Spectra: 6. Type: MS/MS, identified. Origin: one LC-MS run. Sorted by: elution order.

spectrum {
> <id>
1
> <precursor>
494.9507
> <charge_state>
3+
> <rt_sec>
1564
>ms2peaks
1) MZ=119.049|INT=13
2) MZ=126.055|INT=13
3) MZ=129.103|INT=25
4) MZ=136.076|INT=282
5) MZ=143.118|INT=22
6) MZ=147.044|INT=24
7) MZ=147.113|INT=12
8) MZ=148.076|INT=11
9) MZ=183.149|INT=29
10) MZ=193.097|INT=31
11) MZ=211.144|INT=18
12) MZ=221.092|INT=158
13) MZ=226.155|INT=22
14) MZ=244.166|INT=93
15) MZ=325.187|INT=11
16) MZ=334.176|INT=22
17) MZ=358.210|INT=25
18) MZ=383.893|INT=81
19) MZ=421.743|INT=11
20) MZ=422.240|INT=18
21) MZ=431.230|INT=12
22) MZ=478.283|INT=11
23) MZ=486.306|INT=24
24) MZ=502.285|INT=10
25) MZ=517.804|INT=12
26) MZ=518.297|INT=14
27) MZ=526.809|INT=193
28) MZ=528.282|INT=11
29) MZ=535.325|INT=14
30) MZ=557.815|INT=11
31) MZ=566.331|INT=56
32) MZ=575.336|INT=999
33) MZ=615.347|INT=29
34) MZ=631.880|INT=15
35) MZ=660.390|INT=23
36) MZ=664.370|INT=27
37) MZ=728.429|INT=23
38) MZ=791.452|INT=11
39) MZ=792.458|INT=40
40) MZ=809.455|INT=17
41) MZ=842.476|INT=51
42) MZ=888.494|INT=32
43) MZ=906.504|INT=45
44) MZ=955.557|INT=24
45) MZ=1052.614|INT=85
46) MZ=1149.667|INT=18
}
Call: YGLPPLNLEKNPK 0.99
Marked peaks:
mz,ion
147.113,y1
244.166,y2
358.210,y3
486.306,y4
615.347,y5
728.429,y6
842.476,y7
421.743,y7++
955.557,y8
478.283,y8++
1052.614,y9
526.809,y9++
1149.667,y10
575.336,y10++
383.893,y10+++
631.880,y11++
660.390,y12++
221.092,b2
334.176,b3
431.230,b4
528.282,b5
129.103,y1-H2O
226.155,y2-H2O
517.804,y9-H2O++
518.297,y9-NH3++
566.331,y10-H2O++
193.097,a2
183.149,int(LP-CO)
211.144,int(LP)
325.187,int(PLN)
422.240,int(PPLN)
535.325,int(PPLNL)
664.370,int(PPLNLE)
136.076,imm(Y)

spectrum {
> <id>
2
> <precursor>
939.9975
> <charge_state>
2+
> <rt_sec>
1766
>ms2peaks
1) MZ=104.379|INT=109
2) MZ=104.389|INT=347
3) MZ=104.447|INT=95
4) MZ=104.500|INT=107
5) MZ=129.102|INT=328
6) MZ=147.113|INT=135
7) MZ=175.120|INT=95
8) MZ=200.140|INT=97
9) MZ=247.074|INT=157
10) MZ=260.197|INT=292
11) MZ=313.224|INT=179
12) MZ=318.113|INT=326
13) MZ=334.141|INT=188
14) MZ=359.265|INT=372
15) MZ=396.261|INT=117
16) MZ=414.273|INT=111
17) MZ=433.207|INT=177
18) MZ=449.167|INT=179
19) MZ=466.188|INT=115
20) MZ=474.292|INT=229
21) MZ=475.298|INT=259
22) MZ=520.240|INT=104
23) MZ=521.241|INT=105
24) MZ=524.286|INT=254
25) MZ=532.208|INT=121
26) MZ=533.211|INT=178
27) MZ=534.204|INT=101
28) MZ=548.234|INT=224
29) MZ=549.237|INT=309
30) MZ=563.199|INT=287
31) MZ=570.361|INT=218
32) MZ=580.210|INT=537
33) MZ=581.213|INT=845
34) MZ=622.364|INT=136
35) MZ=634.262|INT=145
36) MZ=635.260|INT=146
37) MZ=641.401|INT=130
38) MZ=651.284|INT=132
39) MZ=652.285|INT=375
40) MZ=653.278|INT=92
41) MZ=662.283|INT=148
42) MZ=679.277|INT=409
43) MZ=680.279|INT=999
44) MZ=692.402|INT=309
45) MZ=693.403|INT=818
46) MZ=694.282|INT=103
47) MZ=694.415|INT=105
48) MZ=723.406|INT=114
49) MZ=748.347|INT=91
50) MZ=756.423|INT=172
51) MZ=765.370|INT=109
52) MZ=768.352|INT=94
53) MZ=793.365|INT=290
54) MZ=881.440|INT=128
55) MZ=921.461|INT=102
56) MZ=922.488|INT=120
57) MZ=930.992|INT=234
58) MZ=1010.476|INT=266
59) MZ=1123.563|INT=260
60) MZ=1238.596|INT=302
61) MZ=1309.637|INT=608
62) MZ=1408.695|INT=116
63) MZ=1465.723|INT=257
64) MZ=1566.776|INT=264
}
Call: KALTGVADIELEDYSVR 0.99
Marked peaks:
mz,ion
175.120,y1
524.286,y4
768.352,y6
881.440,y7
1010.476,y8
1123.563,y9
1238.596,y10
1309.637,y11
1408.695,y12
1465.723,y13
1566.776,y14
200.140,b2
313.224,b3
414.273,b4
570.361,b6
641.401,b7
756.423,b8
396.261,b4-H2O
930.992,p-H2O++

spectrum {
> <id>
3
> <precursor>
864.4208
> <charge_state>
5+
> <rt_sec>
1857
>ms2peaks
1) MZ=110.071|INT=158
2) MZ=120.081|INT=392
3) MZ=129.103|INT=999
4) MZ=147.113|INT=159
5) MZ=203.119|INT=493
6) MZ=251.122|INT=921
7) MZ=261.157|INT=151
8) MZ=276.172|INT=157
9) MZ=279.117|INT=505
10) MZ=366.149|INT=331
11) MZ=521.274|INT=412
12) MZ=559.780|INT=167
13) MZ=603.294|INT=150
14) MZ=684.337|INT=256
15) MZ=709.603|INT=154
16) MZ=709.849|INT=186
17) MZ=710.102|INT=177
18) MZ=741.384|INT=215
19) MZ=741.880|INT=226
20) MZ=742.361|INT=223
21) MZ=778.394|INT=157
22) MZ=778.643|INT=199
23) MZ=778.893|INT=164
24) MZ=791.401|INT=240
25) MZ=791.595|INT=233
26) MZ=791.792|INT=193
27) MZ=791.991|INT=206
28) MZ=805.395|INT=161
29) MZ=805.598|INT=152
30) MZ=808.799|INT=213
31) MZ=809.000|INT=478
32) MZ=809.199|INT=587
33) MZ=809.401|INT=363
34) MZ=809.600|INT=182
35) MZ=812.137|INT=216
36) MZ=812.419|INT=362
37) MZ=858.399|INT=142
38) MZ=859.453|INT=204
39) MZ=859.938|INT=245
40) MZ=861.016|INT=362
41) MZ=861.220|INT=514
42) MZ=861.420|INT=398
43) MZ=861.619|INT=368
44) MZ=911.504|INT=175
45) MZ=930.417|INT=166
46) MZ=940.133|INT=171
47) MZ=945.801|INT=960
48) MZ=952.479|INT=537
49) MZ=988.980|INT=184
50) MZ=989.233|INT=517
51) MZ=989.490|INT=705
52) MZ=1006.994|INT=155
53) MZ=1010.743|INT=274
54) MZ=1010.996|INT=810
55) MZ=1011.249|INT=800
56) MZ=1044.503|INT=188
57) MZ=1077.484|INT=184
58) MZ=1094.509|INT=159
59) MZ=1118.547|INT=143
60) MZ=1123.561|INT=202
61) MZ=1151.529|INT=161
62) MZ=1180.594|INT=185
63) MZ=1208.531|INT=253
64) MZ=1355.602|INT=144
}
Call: FMSPDGKQTTDFKPSEYLDNIGEHVVGHNYVKYPYNK 0.90
Marked peaks:
mz,ion
147.113,y1
261.157,y2
521.274,y4
684.337,y5
911.504,y7
741.384,y12++
859.453,y14++
952.479,y16++
1123.561,y19++
945.801,y24+++
808.799,y35^5
279.117,b2
366.149,b3
1208.531,b11
1355.602,b12
742.361,b13++
1094.509,b19++
1151.529,b20++
129.103,y1-H2O
251.122,a2
861.016,p-NH3^5
110.071,imm(H)
120.081,imm(F)
741.880,y12++ isotope
809.000,y35^5 isotope
809.199,y35^5 2nd isotope
809.401,y35^5 3rd isotope
861.220,p-NH3^5 isotope
861.420,p-NH3^5 2nd isotope
861.619,p-NH3^5 3rd isotope

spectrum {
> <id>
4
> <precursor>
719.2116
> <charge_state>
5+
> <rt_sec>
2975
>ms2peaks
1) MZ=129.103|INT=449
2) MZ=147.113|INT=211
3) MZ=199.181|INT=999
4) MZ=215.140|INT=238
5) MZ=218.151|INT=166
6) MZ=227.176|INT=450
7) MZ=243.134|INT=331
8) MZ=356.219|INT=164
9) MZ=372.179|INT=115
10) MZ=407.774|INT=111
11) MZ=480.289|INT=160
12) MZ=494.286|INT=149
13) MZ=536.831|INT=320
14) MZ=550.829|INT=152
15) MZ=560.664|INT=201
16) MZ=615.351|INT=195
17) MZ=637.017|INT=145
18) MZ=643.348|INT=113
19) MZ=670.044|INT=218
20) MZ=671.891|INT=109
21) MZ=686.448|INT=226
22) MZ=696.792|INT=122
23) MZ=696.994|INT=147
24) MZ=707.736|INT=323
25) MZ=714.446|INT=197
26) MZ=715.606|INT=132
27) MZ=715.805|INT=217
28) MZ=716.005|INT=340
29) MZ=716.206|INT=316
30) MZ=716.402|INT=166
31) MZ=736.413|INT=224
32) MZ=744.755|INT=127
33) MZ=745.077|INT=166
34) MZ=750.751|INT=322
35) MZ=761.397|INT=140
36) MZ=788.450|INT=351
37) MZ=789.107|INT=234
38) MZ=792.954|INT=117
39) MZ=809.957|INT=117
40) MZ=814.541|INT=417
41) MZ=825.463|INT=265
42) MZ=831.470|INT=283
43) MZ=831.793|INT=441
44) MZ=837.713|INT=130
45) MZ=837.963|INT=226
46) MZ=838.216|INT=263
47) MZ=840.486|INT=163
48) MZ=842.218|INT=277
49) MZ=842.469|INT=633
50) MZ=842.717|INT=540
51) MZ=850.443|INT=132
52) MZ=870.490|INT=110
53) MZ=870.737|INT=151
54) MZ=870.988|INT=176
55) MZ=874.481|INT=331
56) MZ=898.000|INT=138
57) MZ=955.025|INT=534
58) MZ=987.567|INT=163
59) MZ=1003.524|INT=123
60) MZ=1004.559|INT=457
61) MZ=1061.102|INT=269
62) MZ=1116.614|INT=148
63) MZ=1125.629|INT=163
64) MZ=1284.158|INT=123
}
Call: IIEKNKNFIELELVNDDHSLSNLVKEILLAK 0.99
Marked peaks:
mz,ion
147.113,y1
218.151,y2
686.448,y6
814.541,y7
407.774,y7++
714.446,y13++
560.664,y15+++
898.000,y16++
955.025,y17++
637.017,y17+++
1004.559,y18++
670.044,y18+++
1061.102,y19++
707.736,y19+++
1125.629,y20++
750.751,y20+++
788.450,y21+++
227.176,b2
356.219,b3
840.486,b7
987.567,b8
494.286,b8++
550.829,b9++
615.351,b10++
671.891,b11++
736.413,b12++
792.954,b13++
129.103,y1-H2O
1116.614,y20-H2O++
199.181,a2
715.606,p-H2O^5
715.805,p-NH3^5
215.140,int(IE-CO)
243.134,int(IE)
372.179,int(ELE)
716.005,p-NH3^5 isotope
716.206,p-NH3^5 2nd isotope
716.402,p-NH3^5 3rd isotope

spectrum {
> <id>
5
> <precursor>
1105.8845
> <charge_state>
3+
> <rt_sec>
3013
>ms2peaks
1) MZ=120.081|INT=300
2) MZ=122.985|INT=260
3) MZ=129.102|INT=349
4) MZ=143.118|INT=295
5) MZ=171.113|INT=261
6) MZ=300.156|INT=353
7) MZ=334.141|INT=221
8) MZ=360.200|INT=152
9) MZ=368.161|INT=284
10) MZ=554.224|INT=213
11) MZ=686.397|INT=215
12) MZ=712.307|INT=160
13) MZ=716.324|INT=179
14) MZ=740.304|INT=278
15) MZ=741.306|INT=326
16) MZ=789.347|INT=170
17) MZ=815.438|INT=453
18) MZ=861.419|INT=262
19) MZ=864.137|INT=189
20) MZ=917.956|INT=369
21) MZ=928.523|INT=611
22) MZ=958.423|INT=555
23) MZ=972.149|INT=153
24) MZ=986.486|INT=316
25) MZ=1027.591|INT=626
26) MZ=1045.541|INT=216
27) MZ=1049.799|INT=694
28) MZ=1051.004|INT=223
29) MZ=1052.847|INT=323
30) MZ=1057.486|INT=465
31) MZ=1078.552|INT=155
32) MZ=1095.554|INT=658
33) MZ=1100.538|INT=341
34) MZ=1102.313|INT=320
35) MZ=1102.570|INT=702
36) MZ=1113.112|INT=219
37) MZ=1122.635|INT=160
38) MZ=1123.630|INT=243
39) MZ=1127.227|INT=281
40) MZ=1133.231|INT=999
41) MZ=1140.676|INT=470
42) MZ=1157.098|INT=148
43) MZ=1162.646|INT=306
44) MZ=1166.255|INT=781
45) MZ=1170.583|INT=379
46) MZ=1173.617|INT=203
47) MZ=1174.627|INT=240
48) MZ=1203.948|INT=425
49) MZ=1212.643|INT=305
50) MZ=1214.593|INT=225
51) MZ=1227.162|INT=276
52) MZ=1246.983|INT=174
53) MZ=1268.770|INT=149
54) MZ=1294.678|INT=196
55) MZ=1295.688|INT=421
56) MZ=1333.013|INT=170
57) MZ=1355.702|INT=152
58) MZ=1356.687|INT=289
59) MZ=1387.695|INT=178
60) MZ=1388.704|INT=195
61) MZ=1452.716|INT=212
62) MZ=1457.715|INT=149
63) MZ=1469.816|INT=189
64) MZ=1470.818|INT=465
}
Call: AVELEDLNETIKTMSDGISVLVNQSSEEHK 0.90
Marked peaks:
mz,ion
716.324,y6
958.423,y8
1057.486,y9
1170.583,y10
1356.687,y12
171.113,b2
300.156,b3
1355.702,b12
1387.695,b26++
129.102,y1-H2O
143.118,a2
Probable co-eluting peptide: GYFADWPVEDVIIEKVTVE (2+, m/z 1105.06): b3 368.161, b5 554.224, b6 740.304, y13 1469.816

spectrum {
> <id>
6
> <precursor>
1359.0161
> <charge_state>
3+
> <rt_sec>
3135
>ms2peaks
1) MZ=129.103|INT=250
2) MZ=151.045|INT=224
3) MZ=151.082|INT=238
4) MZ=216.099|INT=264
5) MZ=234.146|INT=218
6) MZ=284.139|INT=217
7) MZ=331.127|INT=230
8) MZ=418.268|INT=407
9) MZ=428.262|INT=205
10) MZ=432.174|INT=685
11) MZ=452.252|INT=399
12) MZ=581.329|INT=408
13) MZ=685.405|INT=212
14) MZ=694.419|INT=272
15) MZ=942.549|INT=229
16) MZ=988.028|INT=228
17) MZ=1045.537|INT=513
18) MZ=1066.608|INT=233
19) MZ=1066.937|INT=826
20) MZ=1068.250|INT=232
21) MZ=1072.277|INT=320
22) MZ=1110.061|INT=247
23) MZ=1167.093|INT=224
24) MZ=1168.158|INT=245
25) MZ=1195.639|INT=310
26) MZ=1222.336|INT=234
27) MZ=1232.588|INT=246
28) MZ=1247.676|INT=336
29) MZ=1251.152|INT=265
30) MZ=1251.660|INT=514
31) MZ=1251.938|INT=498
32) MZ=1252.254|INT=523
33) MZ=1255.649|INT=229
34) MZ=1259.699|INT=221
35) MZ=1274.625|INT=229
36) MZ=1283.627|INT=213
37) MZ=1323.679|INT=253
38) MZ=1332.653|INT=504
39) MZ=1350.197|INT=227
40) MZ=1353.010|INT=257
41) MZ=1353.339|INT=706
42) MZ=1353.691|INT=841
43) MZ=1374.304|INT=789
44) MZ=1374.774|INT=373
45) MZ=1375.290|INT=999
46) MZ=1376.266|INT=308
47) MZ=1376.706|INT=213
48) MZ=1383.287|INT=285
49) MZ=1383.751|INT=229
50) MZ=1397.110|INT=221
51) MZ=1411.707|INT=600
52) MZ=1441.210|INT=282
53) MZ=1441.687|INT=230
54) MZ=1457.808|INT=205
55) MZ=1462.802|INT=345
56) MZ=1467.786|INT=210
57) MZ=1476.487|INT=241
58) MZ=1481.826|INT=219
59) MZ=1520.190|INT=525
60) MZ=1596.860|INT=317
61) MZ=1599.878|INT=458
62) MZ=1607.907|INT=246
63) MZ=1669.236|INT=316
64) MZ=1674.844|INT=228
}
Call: ATAIGSGRPIAMEVLESKYDENMTVSEGMELALYALSK 0.90
Marked peaks:
mz,ion
234.146,y2
418.268,y4
581.329,y5
694.419,y6
1195.639,y11
1411.707,y13
1255.649,b13
1467.786,b15
1596.860,b16
988.028,b19++
1045.537,b20++
1110.061,b21++
1167.093,b22++
1232.588,b23++
1332.653,b25++
129.103,y1-H2O
1274.625,b24-NH3++
1353.010,p-H2O+++
1353.339,p-NH3+++

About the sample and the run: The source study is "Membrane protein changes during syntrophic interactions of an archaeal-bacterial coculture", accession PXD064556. Species listed for the study: Nitratidesulfovibrio vulgaris str. Hildenborough and Methanococcus maripaludis S2. Digestion was done with trypsin. Recorded with HCD fragmentation (instrument: Orbitrap Exploris 480).